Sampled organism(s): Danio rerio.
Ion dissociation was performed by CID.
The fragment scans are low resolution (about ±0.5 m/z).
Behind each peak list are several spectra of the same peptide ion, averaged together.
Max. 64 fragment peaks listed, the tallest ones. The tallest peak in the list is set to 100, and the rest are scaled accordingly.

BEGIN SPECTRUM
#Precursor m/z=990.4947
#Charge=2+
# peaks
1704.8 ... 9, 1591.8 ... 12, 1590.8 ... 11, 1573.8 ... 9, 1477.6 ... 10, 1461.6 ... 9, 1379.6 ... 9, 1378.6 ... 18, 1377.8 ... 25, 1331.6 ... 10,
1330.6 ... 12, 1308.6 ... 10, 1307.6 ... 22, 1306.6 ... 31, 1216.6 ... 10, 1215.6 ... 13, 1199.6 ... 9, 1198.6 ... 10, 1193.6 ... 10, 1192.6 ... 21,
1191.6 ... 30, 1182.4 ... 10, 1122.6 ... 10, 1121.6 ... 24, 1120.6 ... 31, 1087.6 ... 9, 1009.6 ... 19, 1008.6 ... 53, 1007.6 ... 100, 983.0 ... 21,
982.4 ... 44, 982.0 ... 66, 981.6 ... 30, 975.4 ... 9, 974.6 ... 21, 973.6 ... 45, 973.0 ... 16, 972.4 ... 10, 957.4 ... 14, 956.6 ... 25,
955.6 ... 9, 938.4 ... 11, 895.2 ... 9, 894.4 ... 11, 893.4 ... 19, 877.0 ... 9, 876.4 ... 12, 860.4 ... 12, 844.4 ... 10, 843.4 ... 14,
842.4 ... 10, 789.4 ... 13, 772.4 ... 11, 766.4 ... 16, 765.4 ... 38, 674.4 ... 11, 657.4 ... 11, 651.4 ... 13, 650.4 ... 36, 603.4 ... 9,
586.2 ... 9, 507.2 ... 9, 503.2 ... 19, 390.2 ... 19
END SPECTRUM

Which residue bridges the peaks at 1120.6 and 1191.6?
The residue mass of alanine (A) is 71.0, which matches the gap of 71.0.

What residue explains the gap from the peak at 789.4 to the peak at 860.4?
The match is alanine (A): gap 71.0, residue mass 71.0.

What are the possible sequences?
1) LDFNLADAINQDFLNTR (near certain, 99%)

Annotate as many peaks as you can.
1007.6 y8, 1008.6 y8 iso1, 973.6 b9, 982.4 precursor-NH3 2+, 765.4 y6, 650.4 y5, 1120.6 y9, 1306.6 y11, 1191.6 y10, 981.6 precursor-H2O 2+, 1377.8 y12, 1121.6 y9 iso1, 1307.6 y11 iso1, 1192.6 y10 iso1, 974.6 b9 iso1, 390.2 y3, 503.2 y4, 893.4 y7, 766.4 y6 iso1, 843.4 b8-NH3, 651.4 y5 iso1, 1215.6 b11, 789.4 b7, 860.4 b8, 876.4 y7-NH3 or y15 2+, 1330.6 b12, 1591.8 b14 iso1, 1590.8 b14, 772.4 b7-NH3, 894.4 y7 iso1, 674.4 b6, 657.4 b6-NH3, 1216.6 b11 iso1, 1198.6 b11-NH3, 1477.6 b13, 842.4 b8-H2O, 844.4 b8-NH3 iso1, 1331.6 b12 iso1, 1704.8 b15, 586.2 b5-NH3, 1573.8 b14-NH3, 1087.6 b10, 1199.6 b11-NH3 iso1, 603.4 b5

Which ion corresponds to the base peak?
The peak at m/z 1007.6 belongs to y8, i.e. the last 8 residues (NQDFLNTR), charge 1+.

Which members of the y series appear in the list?
y3, y4, y5, y6, y7, y8, y9, y10, y11 and y12.

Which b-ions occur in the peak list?
b5, b6, b7, b8, b9, b10, b11, b12, b13, b14 and b15.